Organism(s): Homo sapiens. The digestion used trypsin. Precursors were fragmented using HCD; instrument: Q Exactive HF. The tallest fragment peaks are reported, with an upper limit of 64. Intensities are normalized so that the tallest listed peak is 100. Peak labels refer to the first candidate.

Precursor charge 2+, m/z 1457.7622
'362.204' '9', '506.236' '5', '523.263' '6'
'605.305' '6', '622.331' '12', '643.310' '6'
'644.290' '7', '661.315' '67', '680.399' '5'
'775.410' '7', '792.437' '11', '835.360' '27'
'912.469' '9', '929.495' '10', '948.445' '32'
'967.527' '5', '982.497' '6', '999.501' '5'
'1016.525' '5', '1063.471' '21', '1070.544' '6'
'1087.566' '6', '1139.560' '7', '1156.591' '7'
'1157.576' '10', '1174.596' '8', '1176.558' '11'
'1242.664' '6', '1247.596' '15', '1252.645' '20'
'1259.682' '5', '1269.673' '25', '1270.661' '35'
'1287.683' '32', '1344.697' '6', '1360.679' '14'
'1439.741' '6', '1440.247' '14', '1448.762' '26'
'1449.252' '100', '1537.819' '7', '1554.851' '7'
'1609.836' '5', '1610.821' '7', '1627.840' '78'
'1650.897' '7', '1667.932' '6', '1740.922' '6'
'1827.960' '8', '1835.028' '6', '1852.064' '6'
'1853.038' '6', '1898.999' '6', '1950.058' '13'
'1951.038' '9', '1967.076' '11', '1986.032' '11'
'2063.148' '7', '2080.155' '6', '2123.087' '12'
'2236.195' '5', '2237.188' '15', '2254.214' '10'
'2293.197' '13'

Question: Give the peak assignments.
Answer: 362.204 y3 +TNK | 661.315 y6 +PSD | 835.360 y7 +C(+71.04) | 948.445 y8 +L | 1063.471 y9 +D | 1176.558 y10 +L | 1247.596 y11 +A | 1360.679 y12 +L | 1627.840 y15 +PGI | 1740.922 y16 +I | 1827.960 y17 +S | 1898.999 y18 +A | 1986.032 y19 +S | 2123.087 y20 +H | 2293.197 y22 +GL | 523.263 b5 | 622.331 b6 +V | 792.437 b8 +GL | 929.495 b9 +H | 1016.525 b10 +S | 1087.566 b11 +A | 1174.596 b12 +S | 1287.683 b13 +I | 1554.851 b16 +PGI | 1667.932 b17 +L | 1852.064 b19 +AL | 1967.076 b20 +D | 2080.155 b21 +L | 2254.214 b22 +C(+71.04) | 643.310 y6-H2O | 644.290 y6-NH3 | 1609.836 y15-H2O | 1610.821 y15-NH3 | 506.236 b5-NH3 | 605.305 b6-NH3 | 775.410 b8-NH3 | 912.469 b9-NH3 | 999.501 b10-NH3 | 1070.544 b11-NH3 | 1156.591 b12-H2O | 1157.576 b12-NH3 | 1269.673 b13-H2O | 1270.661 b13-NH3 | 1537.819 b16-NH3 | 1650.897 b17-NH3 | 1835.028 b19-NH3 | 1950.058 b20-NH3 | 2063.148 b21-NH3 | 2237.188 b22-NH3 | 1259.682 a13 | 1448.762 precursor-H2O²⁺ | 1449.252 precursor-NH3²⁺

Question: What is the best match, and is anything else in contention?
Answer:
  QVASHVGLHSASIPGILALDLC(+71.04)PSDTNK (probable, 90%)

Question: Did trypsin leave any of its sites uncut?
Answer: No missed cleavages.